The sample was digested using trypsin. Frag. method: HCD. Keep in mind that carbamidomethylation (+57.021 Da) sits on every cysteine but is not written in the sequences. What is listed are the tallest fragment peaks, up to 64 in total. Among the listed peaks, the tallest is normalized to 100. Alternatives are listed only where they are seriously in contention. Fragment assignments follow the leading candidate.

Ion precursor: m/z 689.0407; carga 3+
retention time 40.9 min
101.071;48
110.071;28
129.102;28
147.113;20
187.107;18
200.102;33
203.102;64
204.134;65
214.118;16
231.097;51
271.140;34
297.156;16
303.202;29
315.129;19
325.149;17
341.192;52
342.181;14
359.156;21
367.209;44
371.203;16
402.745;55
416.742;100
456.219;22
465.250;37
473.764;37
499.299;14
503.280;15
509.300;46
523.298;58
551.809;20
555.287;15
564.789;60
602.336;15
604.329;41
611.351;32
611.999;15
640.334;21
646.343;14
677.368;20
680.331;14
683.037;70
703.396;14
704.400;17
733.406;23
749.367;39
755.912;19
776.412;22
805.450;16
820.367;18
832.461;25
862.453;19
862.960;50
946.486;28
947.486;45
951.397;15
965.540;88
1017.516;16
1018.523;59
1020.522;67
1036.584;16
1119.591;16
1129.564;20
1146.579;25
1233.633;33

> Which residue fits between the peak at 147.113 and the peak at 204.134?
A difference of 57.021 is observed; it matches glycine (G), residue mass 57.021.

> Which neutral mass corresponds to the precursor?
2064.100 Da; that is (m/z − 1.00728) times 3.

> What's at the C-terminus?
Lysine, K.

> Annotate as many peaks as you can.
147.113	y1 +K
204.134	y2 +G
341.192	y3 +H
456.219	y4 +D
555.287	y5 +V
749.367	y7 +GH
862.453	y8 +I
1020.522	y10 +GT
1119.591	y11 +V
1233.633	y12 +N
371.203	b3 +VRD
499.299	b4 +K
733.406	b6 +PH
367.209	b6++
416.742	b7++ +V
473.764	b8++ +N
523.298	b9++ +V
551.809	b10++ +G
602.336	b11++ +T
755.912	b14++ +IGH
805.450	b15++ +V
862.960	b16++ +D
129.102	y1-H2O
187.107	y2-NH3
465.250	b8-NH3++
683.037	prec-H2O+++
214.118	int(VN)
271.140	int(NVG)
110.071	H immonium

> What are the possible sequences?
  VRDKPHVNVGTIGHVDHGK (almost certain, 99%)

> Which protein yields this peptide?
Elongation factor Tu, mitochondrial (TUFM, P49411), residues 55 to 73.

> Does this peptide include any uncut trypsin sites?
Number missed: 1, directly after R2.

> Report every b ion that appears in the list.
b3, b4, b6, b7, b8, b9, b10, b11, b14, b15 and b16.